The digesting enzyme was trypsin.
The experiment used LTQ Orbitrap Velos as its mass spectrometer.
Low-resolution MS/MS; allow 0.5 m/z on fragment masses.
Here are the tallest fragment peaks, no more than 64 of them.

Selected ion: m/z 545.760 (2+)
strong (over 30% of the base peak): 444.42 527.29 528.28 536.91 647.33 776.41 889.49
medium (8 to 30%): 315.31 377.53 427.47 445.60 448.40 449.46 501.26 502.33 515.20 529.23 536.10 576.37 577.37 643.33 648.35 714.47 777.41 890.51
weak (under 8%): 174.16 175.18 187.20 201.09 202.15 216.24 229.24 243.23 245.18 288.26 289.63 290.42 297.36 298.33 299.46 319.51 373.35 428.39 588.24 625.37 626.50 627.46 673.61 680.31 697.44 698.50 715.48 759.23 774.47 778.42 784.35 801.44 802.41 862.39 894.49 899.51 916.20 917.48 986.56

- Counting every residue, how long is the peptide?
  A total of 10 residues.

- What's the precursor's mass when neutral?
  By the relation M = (m/z − 1.00728) × 2, M is 1089.505 Da.

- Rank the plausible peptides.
  NSLEAQASDR [firm]

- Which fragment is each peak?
    174.16 a2
  202.15 b2
  290.42 y2
  297.36 b3-H2O
  298.33 b3-NH3
  315.31 b3
  377.53 y3
  444.42 b4
  448.40 y4
  449.46 y4 M+1
  515.20 b5
  536.91 p-H2O++
  576.37 y5
  577.37 y5 M+1
  625.37 b6-H2O
  626.50 b6-NH3
  643.33 b6
  647.33 y6
  648.35 y6 M+1
  697.44 b7-NH3
  698.50 b7-NH3 M+1
  714.47 b7
  715.48 b7 M+1
  776.41 y7
  777.41 y7 M+1
  784.35 b8-NH3
  801.44 b8
  802.41 b8 M+1
  889.49 y8
  890.51 y8 M+1

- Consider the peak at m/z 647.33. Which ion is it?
  m/z 647.33 is assigned as y6, that is, the last 6 residues (AQASDR), charge 1+.

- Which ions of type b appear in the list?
  b2, b3, b4, b5, b6, b7 and b8.

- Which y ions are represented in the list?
  y2, y3, y4, y5, y6, y7 and y8.

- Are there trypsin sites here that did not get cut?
  No missed sites.